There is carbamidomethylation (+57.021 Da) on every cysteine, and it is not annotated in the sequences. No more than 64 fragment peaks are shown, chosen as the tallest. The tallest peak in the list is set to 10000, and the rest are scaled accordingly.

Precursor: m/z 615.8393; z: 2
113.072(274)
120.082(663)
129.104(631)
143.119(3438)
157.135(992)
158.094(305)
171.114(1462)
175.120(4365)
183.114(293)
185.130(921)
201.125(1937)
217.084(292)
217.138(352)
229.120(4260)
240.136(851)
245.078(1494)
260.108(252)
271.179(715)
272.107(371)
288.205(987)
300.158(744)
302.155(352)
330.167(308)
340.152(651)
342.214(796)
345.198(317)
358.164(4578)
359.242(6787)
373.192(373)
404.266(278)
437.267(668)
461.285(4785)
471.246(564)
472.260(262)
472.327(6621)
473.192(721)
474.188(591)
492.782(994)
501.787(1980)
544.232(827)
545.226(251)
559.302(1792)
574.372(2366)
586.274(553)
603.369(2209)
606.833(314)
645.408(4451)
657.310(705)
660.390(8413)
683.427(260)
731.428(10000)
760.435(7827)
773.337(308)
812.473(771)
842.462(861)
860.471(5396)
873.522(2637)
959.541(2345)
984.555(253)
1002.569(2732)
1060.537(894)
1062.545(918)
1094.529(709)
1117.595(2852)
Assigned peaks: {"internal-IG-CO": 143.119, "internal-AI-CO": 157.135, "y1-NH3": 158.094, "internal-IG": 171.114, "y1": 175.120, "internal-AI": 185.130, "a2": 201.125, "internal-DE-CO": 217.084, "b2": 229.120, "internal-DE": 245.078, "internal-IDA": 300.158, "a3": 330.167, "b3-H2O": 340.152, "b3": 358.164, "y3": 404.266, "y8++": 437.267, "y4": 461.285, "b4": 471.246, "internal-DEID": 473.192, "y9-H2O++": 492.782, "y9++": 501.787, "y10++": 559.302, "y5": 574.372, "b5": 586.274, "precursor-H2O++": 606.833, "y6": 645.408, "b6": 657.310, "y7": 760.435, "y8": 873.522, "y9-H2O": 984.555, "y9": 1002.569, "y10": 1117.595}
What it could be:
  IDEIDAIGTKR 50%
  IDELDAIGTKR 50%
I/L variants: identical fragment masses.
Precursor neutral mass: 1229.664 Da

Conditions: Organism of origin: Homo sapiens. The fragments were produced by HCD.